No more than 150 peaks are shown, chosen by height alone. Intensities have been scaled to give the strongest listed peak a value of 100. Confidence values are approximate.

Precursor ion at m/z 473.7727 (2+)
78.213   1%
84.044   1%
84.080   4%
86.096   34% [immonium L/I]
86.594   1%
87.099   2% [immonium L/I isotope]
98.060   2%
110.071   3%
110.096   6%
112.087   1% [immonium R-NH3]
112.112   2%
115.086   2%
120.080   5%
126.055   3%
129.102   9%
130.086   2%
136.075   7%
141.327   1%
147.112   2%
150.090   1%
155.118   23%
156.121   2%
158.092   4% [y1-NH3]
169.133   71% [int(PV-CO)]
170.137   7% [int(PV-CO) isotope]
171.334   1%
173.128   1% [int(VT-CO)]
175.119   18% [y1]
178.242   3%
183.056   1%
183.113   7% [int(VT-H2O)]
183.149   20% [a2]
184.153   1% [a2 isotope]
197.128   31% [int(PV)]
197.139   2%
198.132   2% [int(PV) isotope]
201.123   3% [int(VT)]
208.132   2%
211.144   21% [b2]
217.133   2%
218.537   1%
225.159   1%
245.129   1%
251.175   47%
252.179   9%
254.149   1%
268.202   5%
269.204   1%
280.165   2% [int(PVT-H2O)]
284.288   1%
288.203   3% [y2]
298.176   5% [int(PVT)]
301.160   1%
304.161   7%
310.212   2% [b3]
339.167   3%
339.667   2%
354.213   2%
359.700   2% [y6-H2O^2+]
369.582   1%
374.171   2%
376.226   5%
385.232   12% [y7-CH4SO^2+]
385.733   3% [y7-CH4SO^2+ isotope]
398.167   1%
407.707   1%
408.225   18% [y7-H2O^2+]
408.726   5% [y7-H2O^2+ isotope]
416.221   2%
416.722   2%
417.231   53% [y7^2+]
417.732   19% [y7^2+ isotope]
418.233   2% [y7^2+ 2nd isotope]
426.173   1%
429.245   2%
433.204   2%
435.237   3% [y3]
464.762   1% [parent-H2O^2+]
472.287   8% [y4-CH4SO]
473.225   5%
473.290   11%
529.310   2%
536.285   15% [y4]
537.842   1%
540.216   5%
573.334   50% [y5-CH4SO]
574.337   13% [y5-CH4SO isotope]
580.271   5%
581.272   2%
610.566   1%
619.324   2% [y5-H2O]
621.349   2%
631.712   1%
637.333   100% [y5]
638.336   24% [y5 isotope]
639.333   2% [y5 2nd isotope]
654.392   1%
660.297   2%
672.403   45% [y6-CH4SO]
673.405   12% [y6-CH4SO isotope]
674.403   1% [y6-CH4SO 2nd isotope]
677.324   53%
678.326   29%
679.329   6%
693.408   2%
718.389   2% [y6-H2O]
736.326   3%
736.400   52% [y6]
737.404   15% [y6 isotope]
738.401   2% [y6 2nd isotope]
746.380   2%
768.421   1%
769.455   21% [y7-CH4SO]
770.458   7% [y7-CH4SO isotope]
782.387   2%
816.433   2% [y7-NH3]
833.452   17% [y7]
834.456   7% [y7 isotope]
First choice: LPVTTM(ox)LR
Est. probability: 0.99
Modifications: oxidation on M6 | Elemental formula: C41H75N11O12S | Mass error: -0.9 ppm | Explained intensity: 70% | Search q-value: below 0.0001 | Protein match: DNA-directed RNA polymerase (rpoB, K4LMZ7)

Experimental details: Sample: Prevotella intermedia ATCC 25611 = DSM 20706. The sample: strain: ATCC 25611; medium: brain-heart infusion and tryptic soy broth with hemin, vitamin K and cysteine; time: 24 h growth. Proteins were cut into peptides with trypsin. Acquisition instrument: Orbitrap Fusion Lumos.